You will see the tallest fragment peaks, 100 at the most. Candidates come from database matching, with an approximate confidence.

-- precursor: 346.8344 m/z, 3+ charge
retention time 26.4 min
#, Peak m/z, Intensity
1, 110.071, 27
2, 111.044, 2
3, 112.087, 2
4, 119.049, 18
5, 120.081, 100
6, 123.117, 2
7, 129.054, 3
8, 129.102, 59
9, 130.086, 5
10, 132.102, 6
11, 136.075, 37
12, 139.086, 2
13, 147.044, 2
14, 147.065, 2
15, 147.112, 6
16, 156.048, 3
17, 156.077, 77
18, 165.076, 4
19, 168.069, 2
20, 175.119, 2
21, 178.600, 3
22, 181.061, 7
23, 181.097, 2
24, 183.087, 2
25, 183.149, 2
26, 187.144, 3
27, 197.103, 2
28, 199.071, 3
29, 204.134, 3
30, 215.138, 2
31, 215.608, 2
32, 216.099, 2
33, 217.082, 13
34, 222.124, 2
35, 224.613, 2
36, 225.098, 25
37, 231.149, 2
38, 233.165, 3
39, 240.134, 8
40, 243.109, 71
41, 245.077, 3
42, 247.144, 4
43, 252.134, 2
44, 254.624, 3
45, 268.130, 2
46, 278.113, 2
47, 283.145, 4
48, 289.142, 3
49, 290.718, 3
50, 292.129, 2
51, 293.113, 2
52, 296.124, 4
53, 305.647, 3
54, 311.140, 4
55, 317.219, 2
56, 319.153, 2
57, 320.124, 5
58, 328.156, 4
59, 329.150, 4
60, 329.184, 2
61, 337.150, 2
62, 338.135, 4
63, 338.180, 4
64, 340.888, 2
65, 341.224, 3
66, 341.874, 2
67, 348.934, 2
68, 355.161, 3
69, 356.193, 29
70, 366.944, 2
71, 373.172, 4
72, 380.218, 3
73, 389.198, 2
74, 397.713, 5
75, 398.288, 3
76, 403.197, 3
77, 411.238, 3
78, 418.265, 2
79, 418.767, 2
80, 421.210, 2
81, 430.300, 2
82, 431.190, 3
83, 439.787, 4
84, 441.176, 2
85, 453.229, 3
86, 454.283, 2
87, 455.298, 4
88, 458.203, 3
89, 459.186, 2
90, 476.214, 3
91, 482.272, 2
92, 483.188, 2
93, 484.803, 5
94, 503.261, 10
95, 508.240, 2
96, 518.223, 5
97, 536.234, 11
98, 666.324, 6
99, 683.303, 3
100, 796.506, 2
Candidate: DEKYFISH
Estimated confidence: 99%
Other contenders: none in contention
Molecular formula: C48H67N11O15; Calculated mass: 1037.4818 Da; Precursor mass error: -0.4 ppm; Explained intensity: 62%; Backbone bonds with an ion: 6 of 7; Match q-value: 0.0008; Protein's organism: Homo sapiens
What each peak is:
- 120.08: immonium F
- 156.08: y1
- 243.11: y2
- 136.08: immonium Y
- 356.19: y3
- 110.07: immonium H
- 225.10: y2-H2O
- 217.08: a2
- 536.23: b4
- 503.26: y4
- 666.32: y5
- 518.22: b4-H2O
- 397.71: y6^2+
- 338.18: y3-H2O
- 311.14: YF internal
- 373.17: b3
- 283.15: YF-CO internal
- 245.08: b2
- 178.60: y3^2+
- 355.16: b3-H2O
- 683.30: b5
- 453.23: y7-H2O^2+
- 403.20: EKY-H2O internal
- 252.13: y4^2+
- 389.20: y6-NH3^2+
- 508.24: a4
- 421.21: EKY internal

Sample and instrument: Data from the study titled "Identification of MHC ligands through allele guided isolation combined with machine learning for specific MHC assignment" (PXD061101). The sample was obtained from Homo sapiens. Sample details: strain: LP-1; material: cell line MHC class I immunopeptides; extract: 35% acetonitrile C18 elution. Digestion enzyme: none used. Which instrument and fragmentation? Q Exactive and HCD.